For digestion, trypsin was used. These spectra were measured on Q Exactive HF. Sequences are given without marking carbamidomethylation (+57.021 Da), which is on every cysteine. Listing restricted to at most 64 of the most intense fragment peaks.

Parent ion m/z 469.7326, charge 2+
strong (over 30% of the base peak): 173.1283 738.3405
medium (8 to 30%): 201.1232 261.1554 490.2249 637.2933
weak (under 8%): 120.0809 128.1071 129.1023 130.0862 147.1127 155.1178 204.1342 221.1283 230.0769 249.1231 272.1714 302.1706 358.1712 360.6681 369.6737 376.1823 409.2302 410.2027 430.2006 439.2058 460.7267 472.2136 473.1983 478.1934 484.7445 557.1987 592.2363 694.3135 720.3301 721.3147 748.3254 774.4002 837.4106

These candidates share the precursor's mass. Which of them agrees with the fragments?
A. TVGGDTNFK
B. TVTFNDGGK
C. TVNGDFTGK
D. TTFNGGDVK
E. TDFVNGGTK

B, that is, TVTFNDGGK.

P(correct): 99%
Peak labels:
120.0809 F immonium
129.1023 y1-H2O
130.0862 y1-NH3
147.1127 y1
173.1283 a2
201.1232 b2
204.1342 y2
221.1283 int. TF-CO
230.0769 int. ND
249.1231 int. TF
261.1554 y3
302.1706 b3
358.1712 y4-H2O
360.6681 y7-H2O^2+
369.6737 y7^2+
376.1823 y4
410.2027 y8-H2O^2+
460.7267 parent-H2O^2+
472.2136 y5-H2O
473.1983 y5-NH3
478.1934 int. TFND
490.2249 y5
637.2933 y6
720.3301 y7-H2O
721.3147 y7-NH3
738.3405 y7
837.4106 y8